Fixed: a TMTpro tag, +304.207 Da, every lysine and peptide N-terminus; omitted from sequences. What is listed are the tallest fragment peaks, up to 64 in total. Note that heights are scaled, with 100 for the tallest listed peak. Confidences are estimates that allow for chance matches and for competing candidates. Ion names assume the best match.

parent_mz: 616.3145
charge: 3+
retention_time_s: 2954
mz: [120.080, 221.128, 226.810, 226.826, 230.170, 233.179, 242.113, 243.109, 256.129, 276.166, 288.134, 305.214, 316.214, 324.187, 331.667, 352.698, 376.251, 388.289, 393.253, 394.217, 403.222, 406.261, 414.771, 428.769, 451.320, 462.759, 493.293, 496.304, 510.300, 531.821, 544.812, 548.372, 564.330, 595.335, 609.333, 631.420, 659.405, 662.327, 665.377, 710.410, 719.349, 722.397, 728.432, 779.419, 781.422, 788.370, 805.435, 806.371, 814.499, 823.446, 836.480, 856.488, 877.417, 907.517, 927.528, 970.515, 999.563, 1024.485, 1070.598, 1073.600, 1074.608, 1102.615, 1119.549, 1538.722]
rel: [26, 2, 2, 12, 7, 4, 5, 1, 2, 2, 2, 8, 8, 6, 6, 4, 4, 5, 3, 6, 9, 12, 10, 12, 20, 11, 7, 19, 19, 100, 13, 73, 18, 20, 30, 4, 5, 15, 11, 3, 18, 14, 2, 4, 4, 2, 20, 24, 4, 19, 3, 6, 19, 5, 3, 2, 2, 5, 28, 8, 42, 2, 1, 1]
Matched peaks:
276.17  y2
662.33  y6
331.67  y6 2+
719.35  y7
877.42  y9
1024.49  y10
406.26  b1
493.29  b2
564.33  b3
665.38  b4
722.40  b5
823.45  b6
970.52  b7
788.37  y8-H2O
805.44  b6-H2O
242.11  int(SGP)
256.13  int(PGT)
120.08  F immonium
305.21  intact tag
Top hit: TSATGTFASGPGTMTR
Estimated probability: 99%
Calculated monoisotopic mass: 1845.9216 Da; Matched intensity: 28%; Cleavages seen: 10 of 15; Source protein: Pkn protein (pkn, Q6MIK7); Species: Bdellovibrio bacteriovorus; Order taken from the database: A8-S9, P11-M14, T15-R16

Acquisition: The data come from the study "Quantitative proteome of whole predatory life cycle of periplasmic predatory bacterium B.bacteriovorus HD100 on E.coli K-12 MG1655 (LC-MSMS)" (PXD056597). The sample was taken from Bdellovibrio bacteriovorus HD100. Digested with trypsin. The instrument in this experiment was Orbitrap Fusion Lumos.